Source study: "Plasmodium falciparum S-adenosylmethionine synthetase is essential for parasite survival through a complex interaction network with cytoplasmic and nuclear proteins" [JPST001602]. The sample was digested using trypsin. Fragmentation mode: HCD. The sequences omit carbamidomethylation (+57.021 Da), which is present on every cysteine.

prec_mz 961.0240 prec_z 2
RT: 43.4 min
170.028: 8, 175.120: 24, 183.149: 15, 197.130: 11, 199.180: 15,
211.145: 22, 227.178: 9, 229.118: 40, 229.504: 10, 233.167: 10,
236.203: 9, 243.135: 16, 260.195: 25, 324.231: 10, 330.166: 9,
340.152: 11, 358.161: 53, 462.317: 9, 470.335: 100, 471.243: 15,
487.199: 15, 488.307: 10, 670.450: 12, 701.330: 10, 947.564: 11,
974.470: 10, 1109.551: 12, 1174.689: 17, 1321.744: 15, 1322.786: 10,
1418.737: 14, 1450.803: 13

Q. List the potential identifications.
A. LDELEFNLNYSIPIIK
Confidence in the match: 99%
Other possibilities: n/a

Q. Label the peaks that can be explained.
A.
| m/z | ion |
|---|---|
| 183.149 | internal IP-CO |
| 199.180 | internal II-CO |
| 211.145 | internal IP |
| 227.178 | internal II |
| 229.118 | b2 |
| 243.135 | internal EL |
| 260.195 | y2 |
| 324.231 | internal IPI |
| 330.166 | a3 |
| 340.152 | b3-H2O |
| 358.161 | b3 |
| 470.335 | y4 |
| 471.243 | b4 |
| 670.450 | y6 |
| 947.564 | y8 |
| 974.470 | b8 |
| 1174.689 | y10 |
| 1321.744 | y11 |
| 1450.803 | y12 |

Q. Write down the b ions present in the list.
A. b2, b3, b4 and b8.

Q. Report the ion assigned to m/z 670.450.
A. Identity of m/z 670.450: y6 - the last 6 residues (SIPIIK), charge 1+.

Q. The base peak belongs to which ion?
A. The peak at m/z 470.335 is assigned to y4, which represents the last 4 residues (PIIK), charge 1+.